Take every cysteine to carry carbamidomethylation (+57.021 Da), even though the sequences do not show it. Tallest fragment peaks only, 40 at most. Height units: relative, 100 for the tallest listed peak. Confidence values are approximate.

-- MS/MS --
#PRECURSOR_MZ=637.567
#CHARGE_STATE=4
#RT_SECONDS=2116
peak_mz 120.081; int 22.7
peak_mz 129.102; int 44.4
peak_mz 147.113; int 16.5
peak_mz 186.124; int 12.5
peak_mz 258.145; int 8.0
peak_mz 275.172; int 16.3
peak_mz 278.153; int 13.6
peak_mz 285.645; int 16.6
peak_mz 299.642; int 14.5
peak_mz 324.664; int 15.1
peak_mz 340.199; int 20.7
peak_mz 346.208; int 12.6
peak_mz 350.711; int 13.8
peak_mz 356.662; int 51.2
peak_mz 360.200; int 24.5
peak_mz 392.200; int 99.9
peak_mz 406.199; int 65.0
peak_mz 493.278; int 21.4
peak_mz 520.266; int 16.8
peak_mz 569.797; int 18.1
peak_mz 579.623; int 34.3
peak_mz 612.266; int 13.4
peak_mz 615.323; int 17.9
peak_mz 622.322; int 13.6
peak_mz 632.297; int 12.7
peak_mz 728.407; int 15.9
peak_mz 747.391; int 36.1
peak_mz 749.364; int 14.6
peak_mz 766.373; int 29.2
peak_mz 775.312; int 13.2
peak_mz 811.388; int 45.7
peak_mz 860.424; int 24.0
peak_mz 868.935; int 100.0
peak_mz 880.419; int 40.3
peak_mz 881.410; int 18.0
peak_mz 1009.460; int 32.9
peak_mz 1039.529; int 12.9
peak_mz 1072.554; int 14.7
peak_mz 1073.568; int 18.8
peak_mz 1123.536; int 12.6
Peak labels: 120.08 = b3-H2O++; 129.10 = y1-H2O+; 147.11 = y1+; 186.12 = int. GK; 258.15 = y2-NH3+; 275.17 = y2+; 299.64 = b6++; 340.20 = int. PGGK; 346.21 = y3+; 356.66 = b8++; 406.20 = b9++; 493.28 = y4+; 579.62 = y16+++; 615.32 = int. PGGKQF; 622.32 = y5+; 747.39 = b9-CH4SO+; 766.37 = y7+; 811.39 = b9+; 860.42 = y16-NH3++; 868.94 = y16++; 880.42 = y8+; 1009.46 = y9+
Candidate peptides: {"AGKGM(+15.99)HGGVPGGKQFIENGSEFAQK": "highly likely, 90%"}
Modified residues: oxidation on M5
Calculated monoisotopic mass: 2546.2336 Da
Protein: Extracellular glycoprotein lacritin (LACRT, Q9GZZ8)
Protein's organism: Homo sapiens
Observed mass: 2546.239 Da

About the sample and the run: Organism: Homo sapiens. Protease for the digest: trypsin. Fragmentation was done with HCD.